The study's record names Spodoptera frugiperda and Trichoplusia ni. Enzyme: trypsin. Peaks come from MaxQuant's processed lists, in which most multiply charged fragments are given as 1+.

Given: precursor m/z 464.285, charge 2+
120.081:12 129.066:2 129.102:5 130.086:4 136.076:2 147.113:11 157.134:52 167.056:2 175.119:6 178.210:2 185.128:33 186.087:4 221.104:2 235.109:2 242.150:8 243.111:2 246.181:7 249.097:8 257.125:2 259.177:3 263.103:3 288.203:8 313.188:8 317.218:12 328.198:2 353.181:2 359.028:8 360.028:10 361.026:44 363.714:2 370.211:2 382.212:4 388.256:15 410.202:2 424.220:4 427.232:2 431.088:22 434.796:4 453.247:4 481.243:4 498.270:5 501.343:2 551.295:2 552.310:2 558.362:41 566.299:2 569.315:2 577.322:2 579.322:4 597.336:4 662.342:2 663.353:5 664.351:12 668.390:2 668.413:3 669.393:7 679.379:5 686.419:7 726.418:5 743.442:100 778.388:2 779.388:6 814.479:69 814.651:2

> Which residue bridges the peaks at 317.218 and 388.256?
The peaks are 71.038 apart, matching alanine (A) with residue mass 71.037.

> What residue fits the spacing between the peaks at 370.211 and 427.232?
Subtraction gives 57.021, which matches the residue mass of glycine (G) (57.021).

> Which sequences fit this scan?
LAGQGLAAVK [almost certain, 99%]

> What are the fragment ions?
129.066 internal-AG; 129.102 y1-H2O; 130.086 y1-NH3; 147.113 y1; 157.134 a2; 185.128 b2; 186.087 internal-GQ; 242.150 b3; 243.111 internal-GQG; 246.181 y2; 257.125 internal-AGQ; 313.188 internal-GLAA; 317.218 y3; 353.181 b4-NH3; 363.714 y8-NH3^2+; 370.211 b4; 388.256 y4; 410.202 b5-NH3; 427.232 b5; 501.343 y5; 558.362 y6; 669.393 y7-NH3; 686.419 y7; 726.418 y8-NH3; 743.442 y8; 814.479 y9